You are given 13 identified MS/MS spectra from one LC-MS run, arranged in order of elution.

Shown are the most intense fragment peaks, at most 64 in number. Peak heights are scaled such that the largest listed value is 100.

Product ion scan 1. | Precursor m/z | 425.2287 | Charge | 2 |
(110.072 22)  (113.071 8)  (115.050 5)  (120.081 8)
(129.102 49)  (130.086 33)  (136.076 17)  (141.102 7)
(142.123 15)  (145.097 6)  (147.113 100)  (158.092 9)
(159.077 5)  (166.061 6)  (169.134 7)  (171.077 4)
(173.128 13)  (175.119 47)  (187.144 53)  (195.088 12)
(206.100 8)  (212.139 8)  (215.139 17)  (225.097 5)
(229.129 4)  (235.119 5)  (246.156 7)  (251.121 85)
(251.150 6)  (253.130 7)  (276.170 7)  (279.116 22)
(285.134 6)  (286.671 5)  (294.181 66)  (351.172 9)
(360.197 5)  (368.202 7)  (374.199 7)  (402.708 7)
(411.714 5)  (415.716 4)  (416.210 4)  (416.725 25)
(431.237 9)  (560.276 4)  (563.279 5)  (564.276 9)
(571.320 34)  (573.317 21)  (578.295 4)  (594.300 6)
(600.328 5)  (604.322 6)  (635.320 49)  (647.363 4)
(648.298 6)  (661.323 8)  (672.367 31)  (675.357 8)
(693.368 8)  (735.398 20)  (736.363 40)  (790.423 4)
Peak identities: 129.102: y1-H2O; 130.086: y1-NH3; 147.113: y1; 187.144: a2; 215.139: b2; 571.320: y6-CH4SO; 578.295: y5; 635.320: y6; 672.367: y7-CH4SO; 736.363: y7
Candidate sequences:
1. ITGGM[Oxidation]QVK | 99%
Mass error: +0.3 ppm; Cleavages seen: 4 of 7; Precursor neutral mass: 848.443 Da; Residues whose order the peaks leave open: G4-V7
Likely also present: RVNYAAR/2 at m/z 425.24, with 175.119: y1; 246.156: y2; 594.300: y5; 604.322: b5; 675.357: b6; 693.368: y6

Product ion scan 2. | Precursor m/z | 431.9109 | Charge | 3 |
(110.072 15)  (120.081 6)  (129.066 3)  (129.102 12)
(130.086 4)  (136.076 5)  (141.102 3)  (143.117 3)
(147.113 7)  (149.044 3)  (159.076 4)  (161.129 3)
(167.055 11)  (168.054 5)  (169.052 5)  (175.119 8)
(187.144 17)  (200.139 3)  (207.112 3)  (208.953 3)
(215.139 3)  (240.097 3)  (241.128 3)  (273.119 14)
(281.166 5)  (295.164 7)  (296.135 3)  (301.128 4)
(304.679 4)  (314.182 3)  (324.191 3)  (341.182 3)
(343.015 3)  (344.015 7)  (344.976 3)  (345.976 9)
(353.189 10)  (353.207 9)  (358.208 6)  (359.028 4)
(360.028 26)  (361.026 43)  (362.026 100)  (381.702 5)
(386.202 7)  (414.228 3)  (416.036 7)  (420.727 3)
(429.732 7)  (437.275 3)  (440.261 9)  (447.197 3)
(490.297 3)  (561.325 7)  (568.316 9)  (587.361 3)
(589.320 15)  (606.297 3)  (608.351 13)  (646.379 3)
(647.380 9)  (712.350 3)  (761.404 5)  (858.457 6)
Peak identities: 110.072: imm(H); 175.119: y1; 241.128: b2-NH3; 295.164: b5++; 304.679: y6++; 353.207: y7++; 440.261: y4; 561.325: a5; 589.320: b5; 608.351: y6
Candidate sequences:
1. TRPPHPPAPAPR | 90%
Mass error: +0.5 ppm; Cleavages seen: 4 of 11; Precursor neutral mass: 1292.711 Da; Residues whose order the peaks leave open: T1-H5, P7-A8, P9-P11
Likely also present: TGNILQQNPPHDHKK/4 at m/z 432.48, with 147.113: y1; 159.076: b2; 273.119: b3; 386.202: b4; 761.404: y6; 858.457: y7

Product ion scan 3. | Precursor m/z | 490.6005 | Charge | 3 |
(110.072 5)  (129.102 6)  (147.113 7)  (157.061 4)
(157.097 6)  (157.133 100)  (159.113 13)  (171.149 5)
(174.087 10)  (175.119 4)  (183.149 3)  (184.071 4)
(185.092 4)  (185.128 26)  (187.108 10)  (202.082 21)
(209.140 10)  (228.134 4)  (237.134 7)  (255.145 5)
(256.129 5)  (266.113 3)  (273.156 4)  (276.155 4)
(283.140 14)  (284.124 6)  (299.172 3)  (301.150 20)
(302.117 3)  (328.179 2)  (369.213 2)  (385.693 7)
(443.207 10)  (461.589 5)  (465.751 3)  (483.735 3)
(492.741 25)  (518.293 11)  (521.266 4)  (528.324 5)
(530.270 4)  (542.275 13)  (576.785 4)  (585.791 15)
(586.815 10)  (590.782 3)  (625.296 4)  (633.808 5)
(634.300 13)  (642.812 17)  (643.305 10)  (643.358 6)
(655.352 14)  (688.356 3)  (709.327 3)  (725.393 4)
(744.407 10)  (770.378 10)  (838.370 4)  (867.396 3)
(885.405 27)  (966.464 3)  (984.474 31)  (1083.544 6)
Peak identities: 157.097: a2; 175.119: y1; 185.092: b2; 461.589: y10+++; 465.751: y6++; 521.266: y7-H2O++; 528.324: y4; 530.270: y7++; 586.815: y8++; 643.358: y9++; 688.356: y5
Candidate sequences:
1. SPLLEK[GG]C[Carbamidomethyl]PQKR | 90%
Mass error: -1.6 ppm; Cleavages seen: 8 of 10; Precursor neutral mass: 1468.780 Da; Residues whose order the peaks leave open: P8-K10

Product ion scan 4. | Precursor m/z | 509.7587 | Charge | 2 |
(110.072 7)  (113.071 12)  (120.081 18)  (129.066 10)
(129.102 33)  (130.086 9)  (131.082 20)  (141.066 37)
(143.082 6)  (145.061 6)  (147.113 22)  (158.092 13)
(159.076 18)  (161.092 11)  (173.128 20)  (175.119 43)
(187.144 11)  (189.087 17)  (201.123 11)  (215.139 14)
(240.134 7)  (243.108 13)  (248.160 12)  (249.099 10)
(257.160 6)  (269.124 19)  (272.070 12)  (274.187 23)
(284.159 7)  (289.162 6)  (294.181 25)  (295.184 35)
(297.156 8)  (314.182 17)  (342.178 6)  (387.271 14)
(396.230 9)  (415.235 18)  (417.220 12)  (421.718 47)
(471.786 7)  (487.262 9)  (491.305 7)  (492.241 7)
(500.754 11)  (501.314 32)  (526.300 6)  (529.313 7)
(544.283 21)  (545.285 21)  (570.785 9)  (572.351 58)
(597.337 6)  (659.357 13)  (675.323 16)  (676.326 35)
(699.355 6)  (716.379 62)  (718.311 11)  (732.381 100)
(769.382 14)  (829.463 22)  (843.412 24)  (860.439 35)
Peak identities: 131.082: a2; 141.066: b2-H2O; 158.092: y1-NH3; 159.076: b2; 175.119: y1; 257.160: y2-NH3; 269.124: b3-H2O; 274.187: y2; 387.271: y3; 500.754: precursor-H2O++; 501.314: y4; 572.351: y5; 732.381: y6; 843.412: y7-NH3; 860.439: y7
Candidate sequences:
1. GTQC[Carbamidomethyl]ANLVR | 99%
Mass error: +0.3 ppm; Cleavages seen: 7 of 8; Precursor neutral mass: 1017.503 Da; Residues whose order the peaks leave open: G1-T2

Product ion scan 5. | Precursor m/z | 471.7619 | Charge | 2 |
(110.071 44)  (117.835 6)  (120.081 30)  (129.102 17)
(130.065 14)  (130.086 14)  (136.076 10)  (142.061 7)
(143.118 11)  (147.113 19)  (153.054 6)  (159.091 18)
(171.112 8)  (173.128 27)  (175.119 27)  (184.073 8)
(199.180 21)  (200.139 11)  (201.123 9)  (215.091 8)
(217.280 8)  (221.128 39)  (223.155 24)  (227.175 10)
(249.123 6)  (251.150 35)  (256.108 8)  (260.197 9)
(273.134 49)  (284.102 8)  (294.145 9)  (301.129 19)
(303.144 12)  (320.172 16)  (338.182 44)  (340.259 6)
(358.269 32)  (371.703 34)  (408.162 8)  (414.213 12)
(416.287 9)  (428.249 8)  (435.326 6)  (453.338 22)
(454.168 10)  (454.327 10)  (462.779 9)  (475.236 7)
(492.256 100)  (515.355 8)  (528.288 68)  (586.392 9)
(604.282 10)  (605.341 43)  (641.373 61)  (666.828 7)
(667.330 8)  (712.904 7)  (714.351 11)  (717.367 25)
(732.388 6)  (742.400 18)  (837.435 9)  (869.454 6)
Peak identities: 110.071: imm(H); 136.076: imm(Y); 173.128: a2; 175.119: y1; 201.123: b2; 320.172: b3-H2O; 338.182: b3; 371.703: y6++; 428.249: y7++; 492.256: y4; 605.341: y5; 742.400: y6
Candidate sequences:
1. SIHLPYGR | 99%
Mass error: +1.0 ppm; Cleavages seen: 5 of 7; Precursor neutral mass: 941.509 Da; Residues whose order the peaks leave open: P5-G7

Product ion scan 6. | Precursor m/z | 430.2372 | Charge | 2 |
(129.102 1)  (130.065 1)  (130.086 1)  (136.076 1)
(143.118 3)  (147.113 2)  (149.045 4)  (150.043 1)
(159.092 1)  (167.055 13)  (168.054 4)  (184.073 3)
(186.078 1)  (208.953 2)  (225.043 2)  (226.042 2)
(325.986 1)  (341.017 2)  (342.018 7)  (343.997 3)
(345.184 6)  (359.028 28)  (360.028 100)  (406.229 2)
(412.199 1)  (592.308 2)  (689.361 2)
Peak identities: 129.102: y1-H2O; 130.086: y1-NH3; 143.118: a2; 147.113: y1; 159.092: imm(W); 345.184: y6++; 406.229: y4; 592.308: y5; 689.361: y6
Candidate sequences:
1. GLPWSTAK | 90%
Mass error: -0.1 ppm; Cleavages seen: 4 of 7; Precursor neutral mass: 858.460 Da; Residues whose order the peaks leave open: G1-L2, S5-A7

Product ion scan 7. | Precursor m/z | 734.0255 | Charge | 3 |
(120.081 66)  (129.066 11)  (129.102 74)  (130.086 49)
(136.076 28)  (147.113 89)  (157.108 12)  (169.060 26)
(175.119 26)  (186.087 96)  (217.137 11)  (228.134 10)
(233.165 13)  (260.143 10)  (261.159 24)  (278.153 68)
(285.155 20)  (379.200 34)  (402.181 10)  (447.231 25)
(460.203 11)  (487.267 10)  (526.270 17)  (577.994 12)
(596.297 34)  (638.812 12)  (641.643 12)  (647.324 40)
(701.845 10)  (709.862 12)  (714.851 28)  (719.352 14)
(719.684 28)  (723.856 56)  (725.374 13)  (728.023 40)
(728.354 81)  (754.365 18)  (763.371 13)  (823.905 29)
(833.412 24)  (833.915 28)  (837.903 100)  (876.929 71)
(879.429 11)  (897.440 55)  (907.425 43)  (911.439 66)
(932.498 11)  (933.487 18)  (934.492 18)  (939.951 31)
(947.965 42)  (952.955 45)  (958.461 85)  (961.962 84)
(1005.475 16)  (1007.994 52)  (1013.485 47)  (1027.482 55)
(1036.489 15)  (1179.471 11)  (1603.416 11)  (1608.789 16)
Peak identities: 120.081: imm(F); 129.102: y1-H2O; 130.086: y1-NH3; 136.076: imm(Y); 147.113: y1; 186.087: internal-GQ; 228.134: internal-QV; 260.143: y2-H2O; 278.153: y2; 285.155: internal-GQV; 379.200: y3; 526.270: y4; 596.297: b10++; 638.812: y11-NH3++; 647.324: y11++; 714.851: b13-H2O++; 723.856: b13++; 728.023: precursor-H2O+++; 728.354: precursor-NH3+++; 754.365: y6; 763.371: b14-H2O++; 837.903: b15++; 879.429: a8; 907.425: b8; 911.439: b16++; 952.955: b17-H2O++; 961.962: b17++; 1013.485: y18-H2O++; 1027.482: b18++
Candidate sequences:
1. RGQVYSSEQRPGTPMFTMK | 90%
Mass error: -0.8 ppm; Cleavages seen: 7 of 18; Precursor neutral mass: 2199.055 Da; Residues whose order the peaks leave open: R1-E8, Q9-R10, P11-T13, P14-M15

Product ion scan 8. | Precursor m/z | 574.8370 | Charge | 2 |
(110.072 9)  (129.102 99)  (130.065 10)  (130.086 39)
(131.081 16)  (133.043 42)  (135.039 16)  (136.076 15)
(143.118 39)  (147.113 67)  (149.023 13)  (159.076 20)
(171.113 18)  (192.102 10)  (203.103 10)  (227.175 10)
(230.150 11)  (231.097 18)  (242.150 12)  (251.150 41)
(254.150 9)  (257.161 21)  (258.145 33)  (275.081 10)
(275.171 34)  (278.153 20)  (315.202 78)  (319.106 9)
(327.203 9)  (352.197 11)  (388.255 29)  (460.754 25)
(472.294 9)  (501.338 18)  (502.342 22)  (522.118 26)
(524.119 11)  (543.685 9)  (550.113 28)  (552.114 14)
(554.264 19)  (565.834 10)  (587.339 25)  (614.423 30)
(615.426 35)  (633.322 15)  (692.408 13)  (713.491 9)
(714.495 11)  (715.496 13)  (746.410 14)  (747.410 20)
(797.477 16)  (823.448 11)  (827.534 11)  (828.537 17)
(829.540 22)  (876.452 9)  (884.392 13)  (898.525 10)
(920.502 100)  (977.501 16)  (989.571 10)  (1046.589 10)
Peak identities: 110.072: imm(H); 129.102: y1-H2O; 130.086: y1-NH3; 147.113: y1; 230.150: y2-H2O; 251.150: b2; 352.197: b3; 565.834: precursor-H2O++; 587.339: y5; 797.477: y7; 898.525: y8
Candidate sequences:
1. LHTPIPELTK | 90%
Mass error: -0.6 ppm; Cleavages seen: 4 of 9; Precursor neutral mass: 1147.659 Da; Residues whose order the peaks leave open: L1-H2, P4-I5, P6-T9

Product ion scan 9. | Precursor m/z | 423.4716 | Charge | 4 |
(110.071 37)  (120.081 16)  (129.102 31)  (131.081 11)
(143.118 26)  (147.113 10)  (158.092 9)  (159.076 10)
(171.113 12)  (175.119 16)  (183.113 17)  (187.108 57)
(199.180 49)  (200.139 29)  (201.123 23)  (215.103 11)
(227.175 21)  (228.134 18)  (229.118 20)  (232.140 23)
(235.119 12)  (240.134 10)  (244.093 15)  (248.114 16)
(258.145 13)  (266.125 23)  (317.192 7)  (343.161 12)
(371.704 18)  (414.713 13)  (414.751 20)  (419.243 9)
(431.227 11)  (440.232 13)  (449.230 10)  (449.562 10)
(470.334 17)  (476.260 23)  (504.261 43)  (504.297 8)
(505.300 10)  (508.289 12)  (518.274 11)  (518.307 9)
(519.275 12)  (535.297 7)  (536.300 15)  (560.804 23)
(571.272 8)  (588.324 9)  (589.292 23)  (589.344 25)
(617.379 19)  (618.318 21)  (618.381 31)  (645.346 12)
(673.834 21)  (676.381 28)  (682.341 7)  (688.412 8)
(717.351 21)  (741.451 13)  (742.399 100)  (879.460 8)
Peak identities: 110.071: imm(H); 120.081: imm(F); 158.092: y1-NH3; 175.119: y1; 201.123: a2; 229.118: b2; 266.125: internal-GAH; 343.161: internal-DVQ; 371.704: y6++; 431.227: y7-H2O++; 440.232: y7++; 504.261: y9++; 508.289: y4; 560.804: y10++; 571.272: b5; 618.318: y11++; 645.346: y5; 673.834: y12-NH3++; 682.341: y12++; 742.399: y6; 879.460: y7
Candidate sequences:
1. IDVQDIGAHPHSFVR | 99%
Mass error: -0.8 ppm; Cleavages seen: 10 of 14; Precursor neutral mass: 1689.857 Da; Residues whose order the peaks leave open: I1-D2, G7-A8, S12-V14
Likely also present: GLSAVMLR/2 at m/z 423.75, with 171.113: b2; 258.145: b3; 419.243: y3; 589.344: y5; 676.381: y6

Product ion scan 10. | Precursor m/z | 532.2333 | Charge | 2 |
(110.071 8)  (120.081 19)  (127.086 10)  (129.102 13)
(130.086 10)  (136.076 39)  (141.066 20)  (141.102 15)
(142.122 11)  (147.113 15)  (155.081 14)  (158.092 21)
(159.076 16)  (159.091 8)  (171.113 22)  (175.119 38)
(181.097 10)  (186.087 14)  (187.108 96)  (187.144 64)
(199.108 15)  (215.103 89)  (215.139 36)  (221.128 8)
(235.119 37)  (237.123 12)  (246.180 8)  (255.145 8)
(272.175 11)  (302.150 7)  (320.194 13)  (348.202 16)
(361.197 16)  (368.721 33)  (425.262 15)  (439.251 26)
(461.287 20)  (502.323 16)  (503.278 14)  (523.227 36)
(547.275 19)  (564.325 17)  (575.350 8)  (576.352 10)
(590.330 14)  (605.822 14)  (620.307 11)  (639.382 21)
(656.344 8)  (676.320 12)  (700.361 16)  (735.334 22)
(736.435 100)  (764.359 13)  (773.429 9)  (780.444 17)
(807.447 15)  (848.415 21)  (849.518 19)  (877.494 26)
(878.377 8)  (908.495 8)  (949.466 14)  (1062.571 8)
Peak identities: 158.092: a2; 159.091: imm(W); 175.119: y1; 186.087: b2; 361.197: y2; 523.227: precursor-H2O++; 547.275: y3; 676.320: y4; 878.377: y6
Candidate sequences:
1. QGSDEWWR | 90%
Mass error: +0.1 ppm; Cleavages seen: 5 of 7; Precursor neutral mass: 1062.452 Da; Residues whose order the peaks leave open: Q1-G2, S3-D4
Likely also present: DVLPHLIEK/2 at m/z 532.31, with 147.113: y1; 215.103: b2; 502.323: y4; 639.382: y5; 736.435: y6; 849.518: y7

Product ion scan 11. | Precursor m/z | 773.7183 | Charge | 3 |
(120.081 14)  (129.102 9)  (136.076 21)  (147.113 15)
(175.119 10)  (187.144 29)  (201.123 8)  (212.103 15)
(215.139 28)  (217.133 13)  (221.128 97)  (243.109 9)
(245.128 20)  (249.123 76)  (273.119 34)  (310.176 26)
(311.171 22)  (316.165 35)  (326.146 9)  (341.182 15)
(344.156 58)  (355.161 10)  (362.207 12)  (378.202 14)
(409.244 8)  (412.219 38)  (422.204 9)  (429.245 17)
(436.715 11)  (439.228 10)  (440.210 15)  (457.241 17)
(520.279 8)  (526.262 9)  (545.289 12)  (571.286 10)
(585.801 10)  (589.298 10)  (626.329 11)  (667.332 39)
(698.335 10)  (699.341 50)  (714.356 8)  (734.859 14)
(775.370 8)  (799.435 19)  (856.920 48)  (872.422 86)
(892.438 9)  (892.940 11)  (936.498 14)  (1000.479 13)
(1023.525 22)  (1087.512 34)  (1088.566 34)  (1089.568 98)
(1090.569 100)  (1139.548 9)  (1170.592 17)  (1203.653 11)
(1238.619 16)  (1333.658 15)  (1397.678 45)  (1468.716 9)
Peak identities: 120.081: imm(F); 175.119: y1; 221.128: a2; 249.123: b2; 311.171: internal-PNV; 316.165: internal-APF; 326.146: internal-TSH; 362.207: b3; 412.219: internal-VSQP; 436.715: y8++; 526.262: internal-PNVSQ; 589.298: b6-H2O; 626.329: internal-PFAPNV; 699.341: y13++; 734.859: y14++; 775.370: y7; 856.920: y16++; 872.422: y8; 892.438: y17++; 892.940: y17++ iso1; 1000.479: y9; 1087.512: y10; 1397.678: y13; 1468.716: y14
Candidate sequences:
1. TFLSSAPFAPNVSQPTSSTSHR | 99%
Mass error: +1.7 ppm; Cleavages seen: 11 of 21; Precursor neutral mass: 2318.133 Da; Residues whose order the peaks leave open: T1-F2, P7-F8, P10-V12, T16-H21
Likely also present: TGNALPQETIEIMK/2 at m/z 772.90, with 147.113: y1; 273.119: b3; 344.156: b4; 457.241: b5; 520.279: y4; 1088.566: y9

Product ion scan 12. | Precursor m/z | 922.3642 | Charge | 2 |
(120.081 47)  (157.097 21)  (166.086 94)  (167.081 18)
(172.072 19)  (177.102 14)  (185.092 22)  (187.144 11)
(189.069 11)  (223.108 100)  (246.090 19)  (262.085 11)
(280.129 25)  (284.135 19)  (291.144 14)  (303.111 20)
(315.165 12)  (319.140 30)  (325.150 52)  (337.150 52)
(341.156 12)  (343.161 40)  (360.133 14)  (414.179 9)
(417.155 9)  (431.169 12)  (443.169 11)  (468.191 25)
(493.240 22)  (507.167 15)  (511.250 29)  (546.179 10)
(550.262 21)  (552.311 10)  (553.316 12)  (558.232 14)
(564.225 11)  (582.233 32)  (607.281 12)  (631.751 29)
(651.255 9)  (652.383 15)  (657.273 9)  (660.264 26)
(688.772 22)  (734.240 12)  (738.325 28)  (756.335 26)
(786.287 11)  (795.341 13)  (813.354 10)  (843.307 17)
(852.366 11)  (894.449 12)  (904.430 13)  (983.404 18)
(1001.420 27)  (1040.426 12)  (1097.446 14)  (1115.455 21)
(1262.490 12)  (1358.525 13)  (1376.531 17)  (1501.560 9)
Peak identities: 120.081: imm(F); 157.097: internal-PS-CO; 166.086: y1; 167.081: internal-PS-H2O; 172.072: internal-GGG; 185.092: internal-PS; 189.069: internal-GM; 223.108: y2; 246.090: internal-GGM; 262.085: internal-GGM[Oxidation]; 280.129: y3; 303.111: internal-GGMG; 315.165: a4; 319.140: y4-H2O; 325.150: b4-H2O; 337.150: y4; 343.161: b4; 414.179: internal-PAGGM; 468.191: y5; 493.240: b6-H2O; 511.250: b6; 550.262: b7-H2O; 582.233: y7; 607.281: b8-H2O; 738.325: b9-H2O; 756.335: b9; 786.287: y9; 795.341: b10-H2O; 813.354: b10; 843.307: y10; 852.366: b11-H2O; 983.404: b12-H2O; 1001.420: b12; 1040.426: b13-H2O; 1097.446: b14-H2O; 1115.455: b14; 1262.490: b15; 1358.525: b17-H2O; 1376.531: b17; 1501.560: y18
Candidate sequences:
1. TGPSPAGGMGGMGGM[Oxidation]GGMGGGF | 99%
Mass error: -1.0 ppm; Cleavages seen: 13 of 21; Precursor neutral mass: 1842.714 Da; Residues whose order the peaks leave open: T1-S4, P5-A6, G7-M9, G11-M12

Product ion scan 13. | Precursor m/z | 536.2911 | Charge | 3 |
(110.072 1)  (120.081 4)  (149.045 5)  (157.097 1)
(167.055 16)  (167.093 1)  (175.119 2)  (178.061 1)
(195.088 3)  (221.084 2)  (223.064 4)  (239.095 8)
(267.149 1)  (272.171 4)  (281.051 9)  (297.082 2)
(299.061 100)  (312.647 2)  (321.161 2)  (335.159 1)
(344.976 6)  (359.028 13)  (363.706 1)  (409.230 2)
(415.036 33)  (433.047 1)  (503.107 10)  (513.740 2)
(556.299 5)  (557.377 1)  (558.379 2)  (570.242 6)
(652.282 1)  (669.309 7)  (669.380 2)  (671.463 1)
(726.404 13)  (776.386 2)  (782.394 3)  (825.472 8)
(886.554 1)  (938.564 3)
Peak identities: 110.072: imm(H); 120.081: imm(F); 167.093: a2; 175.119: y1; 195.088: b2; 272.171: y2; 335.159: b6++; 363.706: y6++; 409.230: y3; 556.299: y4; 570.242: b5; 652.282: b6-NH3; 669.309: b6; 669.380: y5; 726.404: y6; 782.394: b7; 825.472: y7; 938.564: y8
Candidate sequences:
1. GHFNNVLVGLFHPR | 99%
Mass error: -0.8 ppm; Cleavages seen: 10 of 13; Precursor neutral mass: 1605.851 Da; Residues whose order the peaks leave open: G1-H2, F3-N5

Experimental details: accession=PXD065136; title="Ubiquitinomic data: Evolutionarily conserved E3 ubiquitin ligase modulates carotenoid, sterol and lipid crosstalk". Organism of origin: Phaffia rhodozyma. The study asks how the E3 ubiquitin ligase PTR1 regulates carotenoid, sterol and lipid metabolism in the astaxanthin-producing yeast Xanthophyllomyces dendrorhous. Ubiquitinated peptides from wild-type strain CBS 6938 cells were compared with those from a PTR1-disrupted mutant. Sample conditions: strain: CBS 6938; material: cells; time: 12 h culture; extract: K-ε-GG ubiquitin remnant peptide enrichment. For digestion, trypsin was used. The measurements used Q Exactive HF-X as the mass spectrometer and HCD for fragmentation.